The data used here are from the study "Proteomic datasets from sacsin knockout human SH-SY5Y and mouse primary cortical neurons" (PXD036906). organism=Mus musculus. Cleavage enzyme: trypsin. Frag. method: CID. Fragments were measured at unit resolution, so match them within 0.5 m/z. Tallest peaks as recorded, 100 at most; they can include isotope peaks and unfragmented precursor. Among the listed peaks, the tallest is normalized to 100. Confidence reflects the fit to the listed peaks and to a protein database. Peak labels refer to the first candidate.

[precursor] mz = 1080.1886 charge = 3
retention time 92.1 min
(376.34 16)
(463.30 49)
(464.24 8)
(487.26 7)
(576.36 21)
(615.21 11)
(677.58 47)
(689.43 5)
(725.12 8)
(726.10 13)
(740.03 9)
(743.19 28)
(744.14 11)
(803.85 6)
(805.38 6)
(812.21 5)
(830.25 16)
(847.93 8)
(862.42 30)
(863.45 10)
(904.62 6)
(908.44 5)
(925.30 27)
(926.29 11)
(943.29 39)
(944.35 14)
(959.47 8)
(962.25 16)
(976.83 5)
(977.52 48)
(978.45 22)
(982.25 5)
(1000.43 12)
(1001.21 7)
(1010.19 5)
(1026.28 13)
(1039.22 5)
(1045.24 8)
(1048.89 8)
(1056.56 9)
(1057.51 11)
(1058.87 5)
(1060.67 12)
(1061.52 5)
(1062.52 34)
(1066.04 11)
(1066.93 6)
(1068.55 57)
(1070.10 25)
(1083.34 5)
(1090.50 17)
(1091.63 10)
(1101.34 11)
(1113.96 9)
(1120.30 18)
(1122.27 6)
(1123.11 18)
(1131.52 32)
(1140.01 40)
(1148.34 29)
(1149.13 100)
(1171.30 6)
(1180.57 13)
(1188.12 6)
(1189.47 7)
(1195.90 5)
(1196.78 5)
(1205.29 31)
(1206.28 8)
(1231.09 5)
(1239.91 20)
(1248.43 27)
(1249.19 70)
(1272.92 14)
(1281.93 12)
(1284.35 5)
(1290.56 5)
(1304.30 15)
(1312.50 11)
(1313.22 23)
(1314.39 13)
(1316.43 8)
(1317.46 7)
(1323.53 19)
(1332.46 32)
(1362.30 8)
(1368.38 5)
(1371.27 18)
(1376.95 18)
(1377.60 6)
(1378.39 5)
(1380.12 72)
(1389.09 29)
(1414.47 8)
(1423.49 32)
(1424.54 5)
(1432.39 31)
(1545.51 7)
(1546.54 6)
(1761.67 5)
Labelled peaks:
376.34  y1
463.30  y2
576.36  y3
677.58  y4
805.38  y5
862.42  y6
977.52  y7
1090.50  y8
1290.56  y10
1377.60  y11
689.43  y11++
740.03  y12++
904.62  y15++
962.25  y16++
1026.28  y17++
1120.30  y19++
1205.29  y21++
1248.43  y22++
1284.35  y23++
1312.50  y24++
1376.95  y25++
487.26  b4
615.21  b5
743.19  b7
830.25  b8
943.29  b9
1000.43  b10
1101.34  b11
1316.43  b13
1545.51  b15
1131.52  b22++
1281.93  b25++
1332.46  b26++
1389.09  b27++
1432.39  b28++
959.47  y7-H2O
1060.67  y18-H2O++
812.21  b8-H2O
925.30  b9-H2O
1066.04  b21-H2O++
1423.49  b28-H2O++
464.24  y2 M+1
744.14  b7 M+1
863.45  y6 M+1
926.29  b9-H2O M+1
944.35  b9 M+1
978.45  y7 M+1
1091.63  y8 M+1
1317.46  b13 M+1
1546.54  b15 M+1
Call: DDQQQGASLGTSQDNSQTSSLIDGQTLSK[TMT6plex]
Confidence: very high
Modified residues: a TMT 6/10/11-plex tag on K29; Molecular formula: C127[13C]4H217N38[15N]O56; Intensity explained: 52%; Cleavages seen: 23 of 28; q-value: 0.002; Protein match: Long-chain-fatty-acid--CoA ligase ACSBG1 (Acsbg1, Q99PU5); Residues: 23-51; Observed mass: 3237.544 Da; Residues the ladder does not order: D1-Q4, S16-Q17, S20-L21